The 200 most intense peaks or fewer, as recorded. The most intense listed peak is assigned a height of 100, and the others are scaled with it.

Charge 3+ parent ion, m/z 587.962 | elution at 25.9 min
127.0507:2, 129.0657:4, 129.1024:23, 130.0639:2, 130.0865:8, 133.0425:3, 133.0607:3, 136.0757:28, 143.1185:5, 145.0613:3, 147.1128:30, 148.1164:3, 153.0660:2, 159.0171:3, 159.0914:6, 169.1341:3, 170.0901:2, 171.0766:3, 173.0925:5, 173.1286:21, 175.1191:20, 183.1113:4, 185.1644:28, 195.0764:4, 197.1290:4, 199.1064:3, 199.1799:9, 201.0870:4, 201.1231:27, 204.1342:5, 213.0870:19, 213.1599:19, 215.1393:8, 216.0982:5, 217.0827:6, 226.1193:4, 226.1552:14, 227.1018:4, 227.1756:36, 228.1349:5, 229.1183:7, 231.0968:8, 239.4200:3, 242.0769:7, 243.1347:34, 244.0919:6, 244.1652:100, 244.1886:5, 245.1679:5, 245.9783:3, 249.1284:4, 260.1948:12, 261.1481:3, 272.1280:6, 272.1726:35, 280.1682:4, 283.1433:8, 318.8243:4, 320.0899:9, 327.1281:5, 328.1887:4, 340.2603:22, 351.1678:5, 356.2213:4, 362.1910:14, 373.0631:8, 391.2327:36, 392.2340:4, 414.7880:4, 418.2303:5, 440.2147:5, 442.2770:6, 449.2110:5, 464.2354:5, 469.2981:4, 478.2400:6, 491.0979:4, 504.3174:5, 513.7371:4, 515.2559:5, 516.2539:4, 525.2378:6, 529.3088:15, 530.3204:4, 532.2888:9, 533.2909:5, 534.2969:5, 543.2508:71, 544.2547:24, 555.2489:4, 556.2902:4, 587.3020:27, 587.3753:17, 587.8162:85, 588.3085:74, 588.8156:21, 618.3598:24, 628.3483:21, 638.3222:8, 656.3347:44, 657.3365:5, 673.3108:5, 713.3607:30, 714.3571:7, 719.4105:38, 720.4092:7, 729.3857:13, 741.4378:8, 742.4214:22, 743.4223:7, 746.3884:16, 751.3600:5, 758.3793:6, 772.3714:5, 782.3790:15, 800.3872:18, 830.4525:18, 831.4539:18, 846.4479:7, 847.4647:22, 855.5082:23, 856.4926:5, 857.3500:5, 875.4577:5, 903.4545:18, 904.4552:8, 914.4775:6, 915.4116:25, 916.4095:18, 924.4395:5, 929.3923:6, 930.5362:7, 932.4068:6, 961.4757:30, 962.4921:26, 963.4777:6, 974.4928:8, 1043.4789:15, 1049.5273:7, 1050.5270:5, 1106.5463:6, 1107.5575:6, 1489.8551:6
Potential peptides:
1. EREQLGSDQTNLFPK (99%)
Modifications: none | Molecular formula: C75H120N22O27 | Calculated monoisotopic mass: 1760.8693 Da | Precursor neutral mass: 1760.864 Da
Identified fragments: y1 = 147.1128; y2 = 244.1652; y3 = 391.2327; y4 = 504.3174; y5 = 618.3598; y6 = 719.4105; y7 = 847.4647; y8 = 962.4921; y9 = 1049.5273; y10 = 1106.5463; b4 = 543.2508; b4++ = 272.1280; b5 = 656.3347; b6 = 713.3607; b7 = 800.3872; b8 = 915.4116; b9 = 1043.4789; y1-H2O = 129.1024; y1-NH3 = 130.0865; y2-H2O = 226.1552; b4-H2O = 525.2378; b5-H2O = 638.3222; b7-H2O = 782.3790; a4 = 515.2559; int GS-H2O = 127.0507; int GS = 145.0613; int TN = 216.0982; int NL = 228.1349; int DQ = 244.0919; y1 isotope = 148.1164; y2 isotope = 245.1679; y3 isotope = 392.2340; b4 isotope = 544.2547; b5 isotope = 657.3365; y6 isotope = 720.4092; b8 isotope = 916.4095; y9 isotope = 1050.5270; y10 isotope = 1107.5575

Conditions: Sample source (organism): Homo sapiens. Conditions of this sample: run type: fraction series; strain: MHCC97H; material: cells; health: hepatocellular carcinoma; method: Q Exactive, data-dependent LC-MS/MS; fraction: fraction 1. Note that fragmentation was by HCD.